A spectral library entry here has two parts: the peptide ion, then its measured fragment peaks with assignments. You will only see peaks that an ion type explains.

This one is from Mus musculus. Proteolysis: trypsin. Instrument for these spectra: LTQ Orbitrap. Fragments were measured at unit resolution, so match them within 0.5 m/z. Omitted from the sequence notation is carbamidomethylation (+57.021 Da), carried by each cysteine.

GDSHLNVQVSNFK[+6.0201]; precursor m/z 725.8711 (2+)
Peak: 639.94 / 100 <y11^2>
Peak: 717.16 / 52 <precursor-H2O^2>
Peak: 941.47 / 41 <y8>
Peak: 1054.55 / 27 <y9>
Peak: 510.22 / 17 <b5>
Peak: 501.30 / 17 <y4>
Peak: 950.51 / 16 <b9>
Peak: 596.32 / 14 <y10^2 or a6>
Peak: 600.53 / 14 <y5>
Peak: 827.38 / 13 <y7>
Peak: 706.40 / 12 <b7-NH3>
Peak: 942.48 / 10 <y8 M+1>
Peak: 711.37 / 9 <y6-NH3>
Peak: 1055.53 / 8 <y9 M+1>
Peak: 1037.46 / 8 <b10>
Peak: 851.42 / 7 <b8>
Peak: 1298.57 / 7 <b12>
Peak: 624.31 / 6 <b6>
Peak: 933.35 / 5 <b9-NH3>
Peak: 1151.60 / 4 <b11>
Peak: 492.31 / 4 <b5-H2O>
Peak: 728.42 / 4 <y6>
Peak: 951.43 / 4 <b9 M+1>
Peak: 1299.61 / 3 <b12 M+1>
Confidence in the match: 99%